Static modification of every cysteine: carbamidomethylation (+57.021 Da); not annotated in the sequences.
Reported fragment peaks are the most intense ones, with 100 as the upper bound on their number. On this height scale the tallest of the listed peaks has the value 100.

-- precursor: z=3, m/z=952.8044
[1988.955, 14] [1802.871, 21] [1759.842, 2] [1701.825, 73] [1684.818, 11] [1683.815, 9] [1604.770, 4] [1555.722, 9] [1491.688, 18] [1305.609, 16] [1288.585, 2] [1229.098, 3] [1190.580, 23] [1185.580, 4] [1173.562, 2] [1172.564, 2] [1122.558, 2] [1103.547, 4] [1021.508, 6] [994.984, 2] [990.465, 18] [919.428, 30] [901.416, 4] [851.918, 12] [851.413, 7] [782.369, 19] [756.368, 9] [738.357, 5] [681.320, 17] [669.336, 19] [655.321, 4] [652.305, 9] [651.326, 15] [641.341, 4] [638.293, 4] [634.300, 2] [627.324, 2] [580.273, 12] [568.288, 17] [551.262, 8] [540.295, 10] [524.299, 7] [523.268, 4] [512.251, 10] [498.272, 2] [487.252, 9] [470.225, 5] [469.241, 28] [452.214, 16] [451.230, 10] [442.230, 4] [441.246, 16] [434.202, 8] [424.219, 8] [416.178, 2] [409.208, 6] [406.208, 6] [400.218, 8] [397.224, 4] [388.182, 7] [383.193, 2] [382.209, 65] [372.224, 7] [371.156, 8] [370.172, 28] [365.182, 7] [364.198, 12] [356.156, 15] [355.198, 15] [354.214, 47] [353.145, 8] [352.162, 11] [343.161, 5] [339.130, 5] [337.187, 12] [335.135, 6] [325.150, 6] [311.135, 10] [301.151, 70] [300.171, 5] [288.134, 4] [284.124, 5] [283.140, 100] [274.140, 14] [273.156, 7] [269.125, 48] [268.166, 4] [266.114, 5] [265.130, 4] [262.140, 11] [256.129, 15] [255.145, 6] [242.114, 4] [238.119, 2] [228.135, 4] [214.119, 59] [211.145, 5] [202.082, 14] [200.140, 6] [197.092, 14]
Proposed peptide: VNSVSPGNIWTPLWDSLAHTTGNFDK
Confidence: very high
Formula: C129H190N34O40
Theoretical neutral mass: 2855.3879 Da
Error: +1.2 ppm
Explained intensity: 71%
Bonds covered: 19 of 25
Neutral mass: 2855.391 Da
Order taken from the database: V1-N2, P6-I9, G22-N23, D25-K26
Matched peaks: y2 = 262.14, y3 = 409.21, y5 = 580.27, y6 = 681.32, y7 = 782.37, y8 = 919.43, y9 = 990.47, y10 = 1103.55, y11 = 1190.58, y12 = 1305.61, y13 = 1491.69, y14 = 1604.77, y15 = 1701.83, y15++ = 851.41, y16 = 1802.87, y17 = 1988.96, y17++ = 994.98, y21++ = 1185.58, y22++ = 1229.10, b2 = 214.12, b3 = 301.15, b4 = 400.22, b5 = 487.25, y8-H2O = 901.42, y11-H2O = 1172.56, y11-NH3 = 1173.56, y12-NH3 = 1288.59, y15-H2O = 1683.82, b2-NH3 = 197.09, b3-H2O = 283.14, b3-NH3 = 284.12, b4-H2O = 382.21, b4-NH3 = 383.19, b5-H2O = 469.24, b5-NH3 = 470.23, a3 = 273.16, a4 = 372.22, int(NI-CO) = 200.14, int(NS) = 202.08, int(PL) = 211.15, int(NI) = 228.14, int(SPG) = 242.11, int(SVS-H2O) = 256.13, int(PGN) = 269.13, int(SVS) = 274.14, int(WT) = 288.13, int(IW) = 300.17, int(SPGN) = 356.16, int(NSVS) = 388.18, int(PLW) = 397.22, int(IWTP) = 498.27, int(PLWD) = 512.25, int(PGNIW) = 568.29, int(PGNIWT) = 669.34, y15++ iso1 = 851.92, y15-H2O iso1 = 1684.82

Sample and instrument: Proteins were subjected to digestion with trypsin. The peptides were measured on Q Exactive.